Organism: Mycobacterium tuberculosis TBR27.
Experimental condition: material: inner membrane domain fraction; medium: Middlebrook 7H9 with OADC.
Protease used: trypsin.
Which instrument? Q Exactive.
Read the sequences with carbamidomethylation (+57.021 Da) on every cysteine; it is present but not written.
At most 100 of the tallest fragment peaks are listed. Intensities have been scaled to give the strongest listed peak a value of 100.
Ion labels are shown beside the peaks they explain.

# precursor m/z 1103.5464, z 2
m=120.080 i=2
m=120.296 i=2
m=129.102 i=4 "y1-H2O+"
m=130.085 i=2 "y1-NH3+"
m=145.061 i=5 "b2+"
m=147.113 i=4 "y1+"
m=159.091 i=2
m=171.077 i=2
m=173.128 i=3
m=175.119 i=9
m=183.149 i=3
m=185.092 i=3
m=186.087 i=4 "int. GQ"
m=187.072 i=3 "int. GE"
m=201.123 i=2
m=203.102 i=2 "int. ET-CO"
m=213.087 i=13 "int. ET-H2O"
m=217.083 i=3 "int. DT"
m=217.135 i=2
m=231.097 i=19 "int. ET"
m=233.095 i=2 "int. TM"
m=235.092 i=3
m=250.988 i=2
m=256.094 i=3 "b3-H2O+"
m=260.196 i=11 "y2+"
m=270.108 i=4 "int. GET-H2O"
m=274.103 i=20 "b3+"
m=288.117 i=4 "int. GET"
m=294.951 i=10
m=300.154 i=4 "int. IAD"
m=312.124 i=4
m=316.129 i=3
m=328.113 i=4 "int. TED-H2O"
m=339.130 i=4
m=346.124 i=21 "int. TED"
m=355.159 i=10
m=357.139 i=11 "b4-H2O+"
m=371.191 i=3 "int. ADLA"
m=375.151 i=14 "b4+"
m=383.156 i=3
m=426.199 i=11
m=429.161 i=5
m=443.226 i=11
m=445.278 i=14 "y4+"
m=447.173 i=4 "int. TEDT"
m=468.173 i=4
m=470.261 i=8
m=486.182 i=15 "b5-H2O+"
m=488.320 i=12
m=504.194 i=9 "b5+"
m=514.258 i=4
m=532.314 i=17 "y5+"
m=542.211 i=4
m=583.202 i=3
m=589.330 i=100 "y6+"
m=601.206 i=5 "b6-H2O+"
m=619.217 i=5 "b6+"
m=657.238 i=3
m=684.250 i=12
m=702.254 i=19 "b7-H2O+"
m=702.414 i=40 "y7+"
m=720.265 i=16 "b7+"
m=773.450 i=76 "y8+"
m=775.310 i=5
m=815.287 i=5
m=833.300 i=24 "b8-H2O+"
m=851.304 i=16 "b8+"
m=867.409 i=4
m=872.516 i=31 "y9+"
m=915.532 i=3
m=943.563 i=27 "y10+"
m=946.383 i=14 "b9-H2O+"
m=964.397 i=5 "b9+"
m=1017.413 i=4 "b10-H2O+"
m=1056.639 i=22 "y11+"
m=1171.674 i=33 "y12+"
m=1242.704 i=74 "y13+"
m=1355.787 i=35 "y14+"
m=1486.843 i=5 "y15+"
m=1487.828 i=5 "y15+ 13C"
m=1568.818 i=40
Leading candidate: SGETEDTMIADLAVAIGSGQIK (0.99)
Modifications: none; Formula: C92H156N24O36S; Precursor error: -2.4 ppm; Explained intensity: 79%; Backbone bonds with an ion: 19 of 21; Protein: Enolase (eno, P9WNL1)